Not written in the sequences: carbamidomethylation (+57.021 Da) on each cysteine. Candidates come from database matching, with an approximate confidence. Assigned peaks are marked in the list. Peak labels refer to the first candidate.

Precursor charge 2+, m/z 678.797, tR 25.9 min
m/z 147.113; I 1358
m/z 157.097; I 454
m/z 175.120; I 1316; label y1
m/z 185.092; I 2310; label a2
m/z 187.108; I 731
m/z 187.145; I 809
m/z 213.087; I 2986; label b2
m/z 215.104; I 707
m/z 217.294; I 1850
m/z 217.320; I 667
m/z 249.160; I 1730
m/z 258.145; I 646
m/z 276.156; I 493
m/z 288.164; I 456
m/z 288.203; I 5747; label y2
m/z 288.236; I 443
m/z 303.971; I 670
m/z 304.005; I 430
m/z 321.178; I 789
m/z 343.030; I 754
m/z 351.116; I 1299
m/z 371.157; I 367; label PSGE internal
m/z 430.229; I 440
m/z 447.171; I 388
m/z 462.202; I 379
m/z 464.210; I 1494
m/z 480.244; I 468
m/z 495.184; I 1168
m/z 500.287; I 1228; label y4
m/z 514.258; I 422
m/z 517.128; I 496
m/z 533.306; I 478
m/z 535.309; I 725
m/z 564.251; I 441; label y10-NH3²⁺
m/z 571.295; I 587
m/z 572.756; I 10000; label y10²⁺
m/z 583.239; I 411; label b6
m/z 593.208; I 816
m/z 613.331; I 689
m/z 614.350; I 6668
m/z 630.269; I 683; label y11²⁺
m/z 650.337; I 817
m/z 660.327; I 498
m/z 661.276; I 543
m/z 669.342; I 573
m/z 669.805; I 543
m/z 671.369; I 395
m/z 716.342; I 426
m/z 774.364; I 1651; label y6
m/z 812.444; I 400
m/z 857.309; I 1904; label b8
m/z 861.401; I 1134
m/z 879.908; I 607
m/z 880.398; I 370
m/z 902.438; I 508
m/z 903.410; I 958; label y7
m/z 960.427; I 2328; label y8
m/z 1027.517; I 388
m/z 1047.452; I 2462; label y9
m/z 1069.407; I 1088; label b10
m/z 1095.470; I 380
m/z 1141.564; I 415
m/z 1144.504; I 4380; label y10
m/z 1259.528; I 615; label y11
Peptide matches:
1. PDPSGECNPDLR (prob. 99%)
PTMs: only the fixed ones
Monoisotopic mass: 1355.5776 Da
Bonds covered: 9 of 11
Measured neutral mass: 1355.579 Da

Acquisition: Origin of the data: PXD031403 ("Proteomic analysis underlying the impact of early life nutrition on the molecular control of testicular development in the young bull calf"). Material from Bos taurus was analysed. Conditions of this sample: material: testes parenchyma. Proteins were subjected to digestion with trypsin. For these measurements the instrument was Q Exactive and fragmentation was done by HCD.